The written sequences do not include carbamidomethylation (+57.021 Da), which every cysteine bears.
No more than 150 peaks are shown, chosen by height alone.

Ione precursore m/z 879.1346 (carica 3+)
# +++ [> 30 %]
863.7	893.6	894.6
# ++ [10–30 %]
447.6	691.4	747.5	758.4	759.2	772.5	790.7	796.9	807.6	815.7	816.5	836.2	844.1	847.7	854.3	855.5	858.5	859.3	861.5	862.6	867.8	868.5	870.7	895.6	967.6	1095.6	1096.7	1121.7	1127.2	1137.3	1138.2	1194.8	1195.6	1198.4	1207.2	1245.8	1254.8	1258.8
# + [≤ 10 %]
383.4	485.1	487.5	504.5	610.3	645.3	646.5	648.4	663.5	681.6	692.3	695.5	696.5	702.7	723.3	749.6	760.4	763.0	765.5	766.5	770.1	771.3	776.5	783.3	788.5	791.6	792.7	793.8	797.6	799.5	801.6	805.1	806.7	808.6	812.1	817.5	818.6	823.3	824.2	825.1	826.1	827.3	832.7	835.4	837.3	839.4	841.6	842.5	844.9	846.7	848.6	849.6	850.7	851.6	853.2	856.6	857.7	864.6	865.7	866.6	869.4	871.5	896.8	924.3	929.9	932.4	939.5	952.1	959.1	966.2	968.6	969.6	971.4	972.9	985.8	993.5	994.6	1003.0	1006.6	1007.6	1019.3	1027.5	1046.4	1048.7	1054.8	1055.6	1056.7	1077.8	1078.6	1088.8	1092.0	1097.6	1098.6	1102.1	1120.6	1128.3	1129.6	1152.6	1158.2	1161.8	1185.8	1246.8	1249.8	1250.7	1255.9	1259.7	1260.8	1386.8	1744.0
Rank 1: KLAQSYYLQYQENIPTAQIVHK (0.99)
Mods: none | Mass error: +0.5 ppm | Backbone bonds with an ion: 11 of 21 | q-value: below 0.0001 | Observed mass: 2634.382 Da
Assignments: 383.4 y(3)+, 447.6 y(8)++, 691.4 b(6)+, 695.5 y(6)+, 758.4 b(12)++, 771.3 y(13)++, 815.7 b(13)++, 854.3 b(7)+, 893.6 y(8)+, 894.6 y(8)+ isotope, 967.6 b(8)+, 968.6 b(8)+ isotope, 1095.6 b(9)+, 1120.6 y(10)+, 1127.2 b(19)++, 1249.8 y(11)+, 1258.8 b(10)+, 1259.7 b(10)+ isotope, 1386.8 b(11)+

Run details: The analysed material came from Magallana gigas. Experimental condition: material: gill mitochondria; extract: phosphoprotein-enriched mitochondrial proteins. Cleaved with trypsin. Fragment tolerance: 0.5 m/z.